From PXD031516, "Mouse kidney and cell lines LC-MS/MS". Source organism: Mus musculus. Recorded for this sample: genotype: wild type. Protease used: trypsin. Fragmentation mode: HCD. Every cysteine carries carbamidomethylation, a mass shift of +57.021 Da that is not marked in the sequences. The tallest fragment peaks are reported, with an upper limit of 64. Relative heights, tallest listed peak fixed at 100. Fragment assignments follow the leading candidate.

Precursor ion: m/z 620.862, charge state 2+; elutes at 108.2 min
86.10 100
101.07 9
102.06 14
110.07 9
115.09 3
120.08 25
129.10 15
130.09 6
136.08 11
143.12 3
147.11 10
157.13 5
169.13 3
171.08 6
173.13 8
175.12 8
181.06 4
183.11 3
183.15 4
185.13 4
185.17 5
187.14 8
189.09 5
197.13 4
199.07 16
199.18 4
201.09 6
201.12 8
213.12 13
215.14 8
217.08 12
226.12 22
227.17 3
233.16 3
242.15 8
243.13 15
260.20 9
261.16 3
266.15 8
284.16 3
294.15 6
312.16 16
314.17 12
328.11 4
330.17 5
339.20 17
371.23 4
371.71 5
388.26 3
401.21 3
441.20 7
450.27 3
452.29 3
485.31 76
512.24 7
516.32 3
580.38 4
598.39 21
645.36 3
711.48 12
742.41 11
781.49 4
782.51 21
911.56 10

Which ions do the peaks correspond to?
[(86.10, "imm(L/I)"), (101.07, "imm(Q)"), (102.06, "a1"), (129.10, "y1-18"), (130.09, "y1-17"), (147.11, "y1"), (157.13, "int. AI-28"), (173.13, "int. SL-28"), (183.11, "int. SL-18"), (185.13, "int. AI"), (189.09, "a2"), (199.07, "b2-18"), (199.18, "int. IL-28"), (201.09, "int. EA"), (201.12, "int. SL"), (215.14, "int. LE-28"), (217.08, "b2"), (226.12, "int. PQ"), (227.17, "int. IL"), (242.15, "int. QL"), (243.13, "int. LE"), (260.20, "y2"), (312.16, "b3-18"), (314.17, "int. LEA"), (330.17, "b3"), (339.20, "int. LPQ"), (371.23, "y3-17"), (388.26, "y3"), (401.21, "int. SLEA"), (441.20, "b4-18"), (452.29, "int. ILPQ"), (485.31, "y4"), (512.24, "b5-18"), (598.39, "y5"), (711.48, "y6"), (782.51, "y7"), (911.56, "y8")]

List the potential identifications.
#1 ESLEAILPQLK (prob. 99%)

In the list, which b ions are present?
b2 and b3.

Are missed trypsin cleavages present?
No missed cleavages.